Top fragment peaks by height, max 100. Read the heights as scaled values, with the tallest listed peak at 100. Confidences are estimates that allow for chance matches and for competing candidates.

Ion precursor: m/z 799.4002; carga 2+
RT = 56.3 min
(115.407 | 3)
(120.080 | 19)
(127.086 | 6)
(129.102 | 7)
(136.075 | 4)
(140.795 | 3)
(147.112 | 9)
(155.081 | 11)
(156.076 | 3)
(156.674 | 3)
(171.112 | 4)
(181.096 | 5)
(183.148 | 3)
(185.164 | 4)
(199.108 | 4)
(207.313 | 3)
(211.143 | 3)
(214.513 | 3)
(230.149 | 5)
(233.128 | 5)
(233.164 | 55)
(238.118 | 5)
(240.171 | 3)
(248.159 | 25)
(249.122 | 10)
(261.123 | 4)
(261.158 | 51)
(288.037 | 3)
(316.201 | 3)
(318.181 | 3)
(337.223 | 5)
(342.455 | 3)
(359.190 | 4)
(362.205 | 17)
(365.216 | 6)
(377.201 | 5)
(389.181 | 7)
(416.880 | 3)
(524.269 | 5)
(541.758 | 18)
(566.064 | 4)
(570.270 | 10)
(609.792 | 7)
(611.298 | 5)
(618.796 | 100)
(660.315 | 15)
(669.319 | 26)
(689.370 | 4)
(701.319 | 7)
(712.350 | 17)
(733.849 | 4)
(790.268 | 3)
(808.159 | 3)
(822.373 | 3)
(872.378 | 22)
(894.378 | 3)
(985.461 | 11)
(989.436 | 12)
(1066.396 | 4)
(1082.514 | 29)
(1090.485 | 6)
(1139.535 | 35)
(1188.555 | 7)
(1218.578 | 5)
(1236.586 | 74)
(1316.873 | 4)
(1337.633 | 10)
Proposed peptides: {"LFTPGPLC[+57.0215]TSFETK": "high, 99%"}
PTMs: carbamidomethylation on C8
Chemical formula: C73H112N16O22S
Calculated monoisotopic mass: 1596.7858 Da
Mass error: +0.0 ppm
Matched intensity: 83%
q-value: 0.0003
Protein match: Alanine--glyoxylate aminotransferase (LOC116301113, A0A6P8IH56)
Location: 54-67
Assigned peaks: y1 (147.112) | y2 (248.159) | y3 (377.201) | y4 (524.269) | y5 (611.298) | y6 (712.350) | y7 (872.378) | y8 (985.461) | y9 (1082.514) | y9^2 (541.758) | y10 (1139.535) | y10^2 (570.270) | y11 (1236.586) | y11^2 (618.796) | y12 (1337.633) | y12^2 (669.319) | b2 (261.158) | b3 (362.205) | y1-H2O (129.102) | y2-H2O (230.149) | y3-H2O (359.190) | y11-H2O (1218.578) | y11-H2O^2 (609.792) | y12-H2O^2 (660.315) | y13-H2O^2 (733.849) | a2 (233.164) | int. PG-CO (127.086) | int. PG (155.081) | int. TP-CO (171.112) | int. TP-H2O (181.096) | int. PL-CO (183.148) | int. TP (199.108) | int. PL (211.143) | int. FT (249.122) | int. PGPL (365.216) | imm F (120.080)

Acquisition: Source species: Actinia fragacea. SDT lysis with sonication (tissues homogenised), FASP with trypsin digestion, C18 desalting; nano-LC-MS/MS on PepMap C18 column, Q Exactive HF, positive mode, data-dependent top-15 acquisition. Digested with trypsin. MS instrument: Q Exactive HF.